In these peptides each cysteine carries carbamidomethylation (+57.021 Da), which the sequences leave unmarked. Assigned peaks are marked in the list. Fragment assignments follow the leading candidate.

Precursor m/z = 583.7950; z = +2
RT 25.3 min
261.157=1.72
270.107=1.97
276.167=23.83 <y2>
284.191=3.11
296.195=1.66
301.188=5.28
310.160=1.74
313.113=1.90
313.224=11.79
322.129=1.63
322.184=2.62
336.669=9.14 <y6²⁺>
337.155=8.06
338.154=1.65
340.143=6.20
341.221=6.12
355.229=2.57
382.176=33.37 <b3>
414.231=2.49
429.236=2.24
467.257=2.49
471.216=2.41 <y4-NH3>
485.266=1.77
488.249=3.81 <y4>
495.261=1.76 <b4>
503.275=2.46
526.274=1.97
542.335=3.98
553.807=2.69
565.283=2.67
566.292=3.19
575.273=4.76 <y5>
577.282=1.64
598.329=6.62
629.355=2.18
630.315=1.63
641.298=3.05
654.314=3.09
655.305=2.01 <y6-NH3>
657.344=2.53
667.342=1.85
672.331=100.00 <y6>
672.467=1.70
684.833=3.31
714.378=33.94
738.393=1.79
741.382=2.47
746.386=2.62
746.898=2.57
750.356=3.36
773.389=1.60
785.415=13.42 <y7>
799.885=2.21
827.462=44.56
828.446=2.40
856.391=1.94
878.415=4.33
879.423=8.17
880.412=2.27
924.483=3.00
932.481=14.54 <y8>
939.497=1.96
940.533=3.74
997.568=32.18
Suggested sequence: SFFLPSPDTR
Est. probability: 99%
Modifications: none
Formula: C54H79N13O16
Error: -1.1 ppm
Bonds covered: 6 of 9
From protein: Glutamine-dependent NAD(+) synthetase (nadE, Q84FA9)
Taxon: Myxococcus xanthus
Observed mass: 1165.575 Da
Residues the ladder does not order: S1-F2, P7-D8, T9-R10
Likely interfering peptide: AVGILGDLQGPK, 2+, precursor 584.34. Ions: 301.19 is y3, 341.22 is b4, 714.38 is y7, 827.46 is y8, 997.57 is y10

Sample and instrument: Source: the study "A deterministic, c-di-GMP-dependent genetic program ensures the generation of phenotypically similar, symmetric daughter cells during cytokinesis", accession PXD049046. This sample is of Myxococcus xanthus origin. Sample details: material: cells; treatment: biotin 100 µM and cephalexin 35 µg/ml; time: 4 h; medium: 1% CTT liquid medium; extract: streptavidin enrichment of biotinylated proteins, on-bead tryptic digest. Protein digestion was performed with trypsin. Data were collected with HCD fragmentation on Orbitrap Exploris 480.